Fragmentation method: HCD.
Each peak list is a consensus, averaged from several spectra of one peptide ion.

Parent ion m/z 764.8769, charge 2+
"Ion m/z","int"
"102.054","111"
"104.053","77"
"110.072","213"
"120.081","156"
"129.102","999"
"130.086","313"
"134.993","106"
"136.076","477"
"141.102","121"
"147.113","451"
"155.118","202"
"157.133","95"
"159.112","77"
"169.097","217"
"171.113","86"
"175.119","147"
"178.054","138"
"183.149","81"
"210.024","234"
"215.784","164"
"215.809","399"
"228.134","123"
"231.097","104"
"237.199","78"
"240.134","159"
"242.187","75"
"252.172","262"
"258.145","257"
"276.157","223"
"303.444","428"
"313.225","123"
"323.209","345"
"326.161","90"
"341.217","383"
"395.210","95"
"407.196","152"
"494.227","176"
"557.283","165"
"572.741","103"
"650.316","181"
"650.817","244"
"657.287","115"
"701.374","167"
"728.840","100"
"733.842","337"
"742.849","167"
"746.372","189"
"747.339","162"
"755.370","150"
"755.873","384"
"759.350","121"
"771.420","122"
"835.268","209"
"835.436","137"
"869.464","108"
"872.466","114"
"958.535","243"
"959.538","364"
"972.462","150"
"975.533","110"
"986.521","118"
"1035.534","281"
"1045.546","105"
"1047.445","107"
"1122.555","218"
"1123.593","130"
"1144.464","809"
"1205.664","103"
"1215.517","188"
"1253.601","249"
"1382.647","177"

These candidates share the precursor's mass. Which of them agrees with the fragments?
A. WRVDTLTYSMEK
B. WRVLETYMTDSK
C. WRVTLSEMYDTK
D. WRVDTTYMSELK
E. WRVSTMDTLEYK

A
Tally of matched b and y ions: 13 for A, 2 for B, 4 for C, 5 for D and 2 for E.

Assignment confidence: high
Assignments: 147.113 -> y1; 276.157 -> y2; 407.196 -> y3; 494.227 -> y4; 657.287 -> y5; 972.462 -> y8; 557.283 -> b4; 771.420 -> b6; 872.466 -> b7; 1035.534 -> b8; 1122.555 -> b9; 1253.601 -> b10; 1382.647 -> b11; 129.102 -> y1-H2O; 130.086 -> y1-NH3; 258.145 -> y2-H2O; 326.161 -> b2-NH3; 755.873 -> precursor-H2O²⁺; 102.054 -> imm E; 104.053 -> imm M; 136.076 -> imm Y